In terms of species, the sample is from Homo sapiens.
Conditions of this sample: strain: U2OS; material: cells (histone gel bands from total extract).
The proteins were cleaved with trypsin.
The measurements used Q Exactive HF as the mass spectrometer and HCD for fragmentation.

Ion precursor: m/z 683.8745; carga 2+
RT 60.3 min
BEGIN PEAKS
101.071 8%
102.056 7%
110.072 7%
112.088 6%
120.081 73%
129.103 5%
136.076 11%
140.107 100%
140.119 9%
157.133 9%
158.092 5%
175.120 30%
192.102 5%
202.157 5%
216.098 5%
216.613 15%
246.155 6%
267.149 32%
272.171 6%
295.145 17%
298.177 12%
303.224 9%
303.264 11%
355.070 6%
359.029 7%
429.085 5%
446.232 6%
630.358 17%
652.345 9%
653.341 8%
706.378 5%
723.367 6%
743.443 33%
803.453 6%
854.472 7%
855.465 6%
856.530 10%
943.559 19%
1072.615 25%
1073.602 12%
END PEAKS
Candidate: FFESIIK(+56.03)EAAR
Est. probability: 90%
Modifications: propionylation on K7
Elemental formula: C64H99N15O18
Monoisotopic mass: 1365.7293 Da
Precursor error: +3.8 ppm
Share of listed intensity explained: 45%
Neutral mass: 1365.734 Da
Matched peaks:
- y1, 175.120
- y2, 246.155
- y4, 446.232
- y5, 630.358
- y6, 743.443
- y7, 856.530
- y8, 943.559
- b2, 295.145
- y1-17, 158.092
- a2, 267.149
- imm. E, 102.056
- imm. R-17, 112.088
- imm. F, 120.081